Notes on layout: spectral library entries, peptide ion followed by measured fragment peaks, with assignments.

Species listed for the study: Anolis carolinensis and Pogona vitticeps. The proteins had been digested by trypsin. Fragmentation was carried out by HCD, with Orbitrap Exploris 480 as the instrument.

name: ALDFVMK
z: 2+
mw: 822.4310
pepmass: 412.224
#Peak m/z	Rel. Int.	ion
113.072	3
120.081	8	imm. F
127.088	1
129.103	11	y1-18
130.087	5	y1-17
141.066	2
147.113	19	y1
147.128	2
157.134	100	a2
179.084	1
185.129	18	b2
201.123	1	int(LD-28)
203.122	2
210.126	1
219.151	3	int(FV-28)
226.108	2
229.120	3	int(LD)
235.109	12	int(DF-28)
245.662	1
247.145	4	int(FV)
260.145	5	y2-18
263.104	35	int(DF)
273.257	1
278.154	43	y2
300.158	5	b3
362.173	26	int(DFV)
376.185	5	int(LDF)
377.225	11	y3
447.263	1
475.253	2
524.294	14	y4
621.310	2	y5-18
622.298	2	y5-17
639.319	56	y5
752.404	12	y6
END
How sure: 0.99

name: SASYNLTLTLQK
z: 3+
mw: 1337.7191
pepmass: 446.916
#Peak m/z	Rel. Int.	ion
131.082	100	a2
136.077	40	imm. Y
147.112	28	y1
159.077	49	b2
187.146	36
223.109	48
226.084	38
226.113	36
257.160	28	y2-18
258.146	46	y2-17
275.171	35	y2
365.145	28	int(SYN)
388.256	39	y3
391.165	23	b4-18
405.636	20
489.305	75	y4
505.204	21	b5-18
523.217	30	b5
602.386	55	y5
703.442	59	y6
END
How sure: 0.99

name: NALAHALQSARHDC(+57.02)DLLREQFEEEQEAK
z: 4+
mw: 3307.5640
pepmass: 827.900
#Peak m/z	Rel. Int.	ion
110.072	20	imm. H
129.103	47	y1-18
130.087	11	y1-17
141.067	9
147.113	28	y1
158.093	44	a2
186.088	60	b2
209.104	13	int(AH)
218.151	45	y2
271.177	9	a3
299.173	62	b3
347.193	8	y3
370.210	13	b4
479.273	8	a5
507.271	14	b5
578.305	13	b6
732.401	10
735.601	27
735.849	54
736.100	27
753.356	11	y25^4
753.613	24	y25^4+i
781.634	29	y26^4
781.881	45	y26^4+i
782.127	31	y26^4+2i
799.405	15
799.640	32
802.154	17
802.386	17
819.412	16
819.640	24
819.886	9
822.388	7
823.402	14	precursor-18^4
823.648	49	precursor-17^4
823.899	62	precursor-17^4+i
824.375	24
824.914	19	y13^2
825.422	21	y13^2+i
830.888	8	b15^2
831.381	16
859.427	9	b22^3
873.413	9	y21^3
902.438	11	b23^3
911.105	32	y22^3
934.779	55	y23^3
945.459	12	b24^3
962.439	16	y15^2
980.468	82	y24^3
988.149	17	b25^3
993.469	7
998.477	14
1004.147	100	y25^3
1025.811	10
1031.154	22	b26^3
1041.841	35	y26^3
1055.156	11
1069.184	8
1164.600	11
1165.588	9
1293.613	17
1294.068	8
1362.126	11
1397.144	10
END
How sure: 0.99

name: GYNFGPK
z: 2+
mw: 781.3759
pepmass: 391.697
#Peak m/z	Rel. Int.	ion
110.072	8
127.087	7
129.103	15	y1-18
136.076	83	imm. Y
157.135	8
168.373	4
191.574	5
193.098	100	a2
208.027	5
218.685	5
221.094	8	b2
226.107	18
226.157	7	y2-18
244.168	22	y2
301.188	28	y3
362.543	5
448.259	17	y4
458.241	6
538.707	5
545.270	24	y5-17
562.297	64	y5
597.266	9
END
How sure: 0.98

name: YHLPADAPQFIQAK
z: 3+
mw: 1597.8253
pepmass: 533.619
#Peak m/z	Rel. Int.	ion
110.072	20	imm. H
115.087	34
120.081	37	imm. F
129.102	52	y1-18
130.087	16	y1-17
136.077	18	imm. Y
141.104	11
147.114	15	y1
182.092	10
198.124	11	int(PQ-28)
200.102	10	int(QA)
212.109	10
218.150	30	y2
226.093	24
226.120	60	int(PQ)
233.166	11
242.150	17	int(IQ)
251.153	12	int(HL)
301.131	76	b2
328.199	12	y3-18
329.183	19	y3-17
346.209	21	y3
358.712	11
373.188	27	int(PQF)
376.196	10
389.216	13
407.730	36	y7-17^2
414.215	100	b3
416.242	98	y7^2
459.294	25	y4
486.269	14
575.301	10
582.305	19	b5
602.374	10
606.364	84	y5
627.296	11
655.284	27
670.395	16
697.332	42	b6
717.397	40	y6-17
734.422	34	y6
740.377	37	a7
768.369	62	b7
769.383	15
802.424	15
831.462	42
832.486	16
END
How sure: 0.99

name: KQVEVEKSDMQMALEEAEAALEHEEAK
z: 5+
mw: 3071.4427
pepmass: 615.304
#Peak m/z	Rel. Int.	ion
120.082	28
129.103	100	y1-18
147.114	33	y1
154.465	15
157.134	22
159.114	24
173.092	16	int(EA-28)
176.442	14
185.166	44
201.088	38	int(EA)
213.088	25
213.162	14
215.140	18
218.151	28	y2
226.110	50
239.151	14	b2-18
243.135	33	b4^2
288.624	15
312.120	24	int(EEA-18)
330.130	23	int(EEA)
358.268	15
476.238	17	y4
499.252	39	y9^2
522.272	47	b9^2
555.273	19
563.788	25
564.280	25
567.289	16
584.342	48	b5
587.794	42	b10^2
596.311	83
599.297	55	y11^2
613.294	36	y5
624.625	21
640.836	14
643.305	35	b11-17^2
651.827	86	b11^2
663.816	44	y12^2
664.326	27
679.344	34
687.346	18
710.310	21
713.388	39	b6
715.368	24
717.350	61	b12^2
719.330	57	y13-18^2
728.337	62	y13^2
742.335	55	y6
744.369	28
752.868	51	b13^2
758.414	30
784.872	48	y14^2
809.404	35	b14^2
820.391	23	y15^2
821.458	41
850.462	20
855.422	57	y7
926.459	66	y8
997.503	58	y9
998.490	34
1108.575	15
1126.530	20	y10
1197.604	24
1220.033	18
END
How sure: 0.90